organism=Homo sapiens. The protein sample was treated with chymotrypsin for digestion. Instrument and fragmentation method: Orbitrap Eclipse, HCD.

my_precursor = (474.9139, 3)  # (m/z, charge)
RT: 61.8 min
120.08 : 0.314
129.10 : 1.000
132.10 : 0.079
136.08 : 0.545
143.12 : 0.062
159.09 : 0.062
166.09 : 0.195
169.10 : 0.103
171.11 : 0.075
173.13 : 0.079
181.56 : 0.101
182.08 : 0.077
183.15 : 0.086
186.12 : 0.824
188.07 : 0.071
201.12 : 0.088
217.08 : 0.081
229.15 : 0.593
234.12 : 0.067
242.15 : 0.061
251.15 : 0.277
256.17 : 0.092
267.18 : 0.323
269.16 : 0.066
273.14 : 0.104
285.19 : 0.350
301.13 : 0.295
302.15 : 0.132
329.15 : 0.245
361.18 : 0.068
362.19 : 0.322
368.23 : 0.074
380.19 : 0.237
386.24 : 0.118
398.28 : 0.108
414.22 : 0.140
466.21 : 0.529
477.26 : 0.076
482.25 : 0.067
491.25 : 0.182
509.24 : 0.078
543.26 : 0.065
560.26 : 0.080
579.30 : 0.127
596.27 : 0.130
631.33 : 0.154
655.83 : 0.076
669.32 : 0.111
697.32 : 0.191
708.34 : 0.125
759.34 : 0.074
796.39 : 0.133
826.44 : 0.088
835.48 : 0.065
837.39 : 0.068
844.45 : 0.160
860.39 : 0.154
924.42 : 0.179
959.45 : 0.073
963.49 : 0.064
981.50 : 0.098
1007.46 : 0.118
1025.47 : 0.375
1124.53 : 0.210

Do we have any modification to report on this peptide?
No modifications to list.

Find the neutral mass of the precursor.
Subtract 1.00728 from the m/z and multiply the result by 3: 1421.720 Da.

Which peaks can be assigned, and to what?
166.09: y1 +F, 329.15: y2 +Y, 466.21: y3 +H, 579.30: y4 +L, 708.34: y5 +E, 837.39: y6 +E, 924.42: y7 +S, 1025.47: y8 +T, 1124.53: y9 +V, 171.11: b2 +IG, 398.28: b4 +KV, 844.45: b8, 1007.46: y8-18, 826.44: b8-18, 414.22: b8-17^2, 143.12: a2, 285.19: int GKV, 362.19: int ELH-18, 380.19: int ELH, 386.24: int GKVT, 509.24: int EELH, 543.26: int ELHY, 120.08: Imm-F, 136.08: Imm-Y

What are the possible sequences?
IGKVTSEELHYF [high]